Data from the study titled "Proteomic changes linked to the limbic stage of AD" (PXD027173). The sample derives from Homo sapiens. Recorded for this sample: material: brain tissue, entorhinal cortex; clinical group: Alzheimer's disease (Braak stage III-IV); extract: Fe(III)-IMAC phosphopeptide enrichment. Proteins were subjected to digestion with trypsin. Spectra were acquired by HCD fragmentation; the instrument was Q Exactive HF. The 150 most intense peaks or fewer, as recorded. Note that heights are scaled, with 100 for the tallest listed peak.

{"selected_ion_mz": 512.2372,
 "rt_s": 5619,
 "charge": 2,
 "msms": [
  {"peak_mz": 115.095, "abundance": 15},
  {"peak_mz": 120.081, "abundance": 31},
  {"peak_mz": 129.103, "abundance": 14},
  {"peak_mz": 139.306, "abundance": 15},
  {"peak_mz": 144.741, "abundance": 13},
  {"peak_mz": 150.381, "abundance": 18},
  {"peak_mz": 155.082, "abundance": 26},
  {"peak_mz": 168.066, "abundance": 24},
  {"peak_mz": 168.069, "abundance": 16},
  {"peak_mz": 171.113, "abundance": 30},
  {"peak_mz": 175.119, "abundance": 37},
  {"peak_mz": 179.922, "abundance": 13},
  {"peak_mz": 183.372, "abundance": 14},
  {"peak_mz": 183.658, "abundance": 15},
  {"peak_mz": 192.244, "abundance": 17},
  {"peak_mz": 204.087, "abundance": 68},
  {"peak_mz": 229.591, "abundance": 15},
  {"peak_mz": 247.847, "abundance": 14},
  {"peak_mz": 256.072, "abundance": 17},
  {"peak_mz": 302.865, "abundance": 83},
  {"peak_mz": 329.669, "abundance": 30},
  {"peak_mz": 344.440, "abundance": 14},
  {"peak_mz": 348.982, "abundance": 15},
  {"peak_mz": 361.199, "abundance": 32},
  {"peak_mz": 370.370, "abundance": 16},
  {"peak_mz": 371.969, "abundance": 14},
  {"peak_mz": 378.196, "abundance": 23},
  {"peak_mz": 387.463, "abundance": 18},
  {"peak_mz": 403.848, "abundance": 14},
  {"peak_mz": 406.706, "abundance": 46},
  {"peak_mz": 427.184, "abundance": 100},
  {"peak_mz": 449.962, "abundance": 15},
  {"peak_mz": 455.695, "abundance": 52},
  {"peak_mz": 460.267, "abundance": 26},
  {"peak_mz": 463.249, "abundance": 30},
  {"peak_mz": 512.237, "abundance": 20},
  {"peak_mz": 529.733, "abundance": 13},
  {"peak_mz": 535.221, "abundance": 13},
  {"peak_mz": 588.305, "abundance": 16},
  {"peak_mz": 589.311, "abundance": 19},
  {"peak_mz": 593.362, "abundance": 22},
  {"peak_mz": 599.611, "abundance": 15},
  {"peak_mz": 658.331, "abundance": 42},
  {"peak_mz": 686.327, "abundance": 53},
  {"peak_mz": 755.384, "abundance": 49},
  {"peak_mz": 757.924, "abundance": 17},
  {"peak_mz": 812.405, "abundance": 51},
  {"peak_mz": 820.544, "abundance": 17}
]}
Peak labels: 175.119 is y1 +R; 361.199 is y2 +W; 460.267 is y3 +V; 589.311 is y4 +E; 427.184 is y6²⁺ +PS(+79.97); 455.695 is y7²⁺ +G; 171.113 is b2 +LG; 658.331 is y5-H3PO4; 329.669 is y5-H3PO4²⁺; 755.384 is y6-H3PO4; 378.196 is y6-H3PO4²⁺; 812.405 is y7-H3PO4; 406.706 is y7-H3PO4²⁺; 463.249 is precursor-H3PO4²⁺; 512.237 is precursor²⁺; 155.082 is GP internal
First choice: LGPS(+79.97)EVWR - confident, 99%
Modified residues: phosphorylation on S4 | Theoretical neutral mass: 1022.4586 Da | Precursor mass error: +1.2 ppm | Explained intensity: 48% | Cleavages seen: 6 of 7 | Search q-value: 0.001 | Taxon: Homo sapiens | Observed mass: 1022.460 Da